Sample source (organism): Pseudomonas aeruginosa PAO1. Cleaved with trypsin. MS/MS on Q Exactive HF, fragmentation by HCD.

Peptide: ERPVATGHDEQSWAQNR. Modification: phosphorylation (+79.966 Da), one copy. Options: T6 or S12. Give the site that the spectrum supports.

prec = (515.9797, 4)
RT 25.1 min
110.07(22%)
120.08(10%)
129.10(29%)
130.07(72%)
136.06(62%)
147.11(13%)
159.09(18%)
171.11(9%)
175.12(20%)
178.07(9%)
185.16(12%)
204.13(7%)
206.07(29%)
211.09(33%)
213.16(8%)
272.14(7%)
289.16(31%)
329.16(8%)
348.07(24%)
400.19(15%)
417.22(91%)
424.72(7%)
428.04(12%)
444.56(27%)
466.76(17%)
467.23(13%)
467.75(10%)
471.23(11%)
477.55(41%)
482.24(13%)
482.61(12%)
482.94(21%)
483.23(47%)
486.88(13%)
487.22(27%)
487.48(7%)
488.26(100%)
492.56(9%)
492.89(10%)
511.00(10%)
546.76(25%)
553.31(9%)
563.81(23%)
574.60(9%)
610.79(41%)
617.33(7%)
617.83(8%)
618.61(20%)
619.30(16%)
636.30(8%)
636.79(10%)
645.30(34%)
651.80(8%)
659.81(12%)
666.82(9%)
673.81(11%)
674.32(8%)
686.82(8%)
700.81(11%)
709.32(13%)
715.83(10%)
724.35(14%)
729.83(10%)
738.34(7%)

S12 carries the modification: ERPVATGHDEQS[+79.9663]WAQNR. The ions b9^2 at 482.24, b10^2 at 546.76 and b11^2 at 610.79 fit S12 and not T6.

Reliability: confident
Explained peaks:
175.12 → y1
289.16 → y2
417.22 → y3
488.26 → y4
553.31 → b5
424.72 → b8^2
482.24 → b9^2
546.76 → b10^2
610.79 → b11^2
272.14 → y2-NH3
400.19 → y3-NH3
471.23 → y4-NH3
329.16 → y5-NH3^2
645.30 → b12-H3PO4^2
738.34 → b13-H3PO4^2
110.07 → H immonium
159.09 → W immonium